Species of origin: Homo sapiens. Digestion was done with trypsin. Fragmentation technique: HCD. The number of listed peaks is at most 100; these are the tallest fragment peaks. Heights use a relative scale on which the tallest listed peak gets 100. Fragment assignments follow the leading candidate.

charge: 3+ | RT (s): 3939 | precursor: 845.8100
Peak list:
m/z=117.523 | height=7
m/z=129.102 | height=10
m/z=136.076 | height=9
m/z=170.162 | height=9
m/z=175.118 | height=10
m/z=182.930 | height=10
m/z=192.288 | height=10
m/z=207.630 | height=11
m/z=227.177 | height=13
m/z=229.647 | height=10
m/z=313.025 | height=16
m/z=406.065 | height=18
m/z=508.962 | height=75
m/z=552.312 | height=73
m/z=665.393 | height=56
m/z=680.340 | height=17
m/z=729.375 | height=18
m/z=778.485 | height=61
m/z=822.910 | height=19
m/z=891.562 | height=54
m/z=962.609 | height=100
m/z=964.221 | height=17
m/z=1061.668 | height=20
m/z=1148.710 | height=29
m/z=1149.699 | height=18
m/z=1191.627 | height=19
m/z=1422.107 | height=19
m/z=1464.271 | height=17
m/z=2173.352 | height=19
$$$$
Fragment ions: y1 +R (175.12), y4 +YLT (552.31), y5 +L (665.39), y6 +L (778.49), y7 +I (891.56), y8 +A (962.61), y9 +V (1061.67), y10 +S (1148.71), b14-NH3²⁺ (729.38), imm. Y (136.08)
ID: VPALKDGDFTLTESVAILLYLTR
How sure: 90%
Modifications: none
Molecular formula: C117H191N27O35
Calculated monoisotopic mass: 2534.3996 Da
Precursor error: +3.4 ppm
Protein's organism: Homo sapiens
Precursor neutral mass: 2534.408 Da
Residues the ladder does not order: V1-E13, Y20-T22